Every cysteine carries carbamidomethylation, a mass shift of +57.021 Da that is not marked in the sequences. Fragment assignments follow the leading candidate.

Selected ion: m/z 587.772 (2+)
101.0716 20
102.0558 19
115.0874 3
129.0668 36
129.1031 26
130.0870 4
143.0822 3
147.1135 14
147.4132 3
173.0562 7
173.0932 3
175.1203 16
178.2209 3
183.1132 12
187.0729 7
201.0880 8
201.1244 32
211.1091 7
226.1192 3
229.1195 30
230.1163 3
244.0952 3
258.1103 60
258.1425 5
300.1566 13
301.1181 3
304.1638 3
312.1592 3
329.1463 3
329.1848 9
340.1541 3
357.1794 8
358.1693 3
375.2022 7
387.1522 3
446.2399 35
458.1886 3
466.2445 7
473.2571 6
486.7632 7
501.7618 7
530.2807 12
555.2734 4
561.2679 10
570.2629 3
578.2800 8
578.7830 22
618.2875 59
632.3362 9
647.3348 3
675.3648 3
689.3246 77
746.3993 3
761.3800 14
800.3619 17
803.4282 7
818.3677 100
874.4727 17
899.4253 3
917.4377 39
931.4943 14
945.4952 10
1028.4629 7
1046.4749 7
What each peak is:
175.12: y1
304.16: y2
375.20: y3
446.24: y4
561.27: y5
618.29: y6
689.32: y7
818.37: y8
917.44: y9
1046.47: y10
129.07: b2
258.11: b3
357.18: b4
358.17: y3-NH3
899.43: y9-H2O
1028.46: y10-H2O
101.07: a2
230.12: a3
329.18: a4
115.09: int(AA-CO)
143.08: int(AA)
173.06: int(GD)
173.09: int(AE-CO)
187.07: int(DA)
201.09: int(AE)
201.12: int(EV-CO)
211.11: int(EV-H2O)
229.12: int(EV)
244.10: int(AGD)
300.16: int(AEV)
387.15: int(DAAE)
102.06: imm. E
Candidate: GAEVEAGDAAER
Assignment confidence: almost certain, 99%
Chemical formula: C46H75N15O21; Calculated mass: 1173.5262 Da; Backbone bonds with an ion: 10 of 11; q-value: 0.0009; Precursor neutral mass: 1173.529 Da; Termini: one end was not made by the enzyme

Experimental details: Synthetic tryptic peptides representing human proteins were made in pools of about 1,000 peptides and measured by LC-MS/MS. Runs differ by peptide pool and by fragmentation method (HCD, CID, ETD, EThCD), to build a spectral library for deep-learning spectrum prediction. Experimental condition: run type: standard; material: synthetic tryptic peptide pool. Instrument used: Orbitrap Fusion ETD. Fragmentation used: HCD. No biological sample was used; the peptides were synthesised.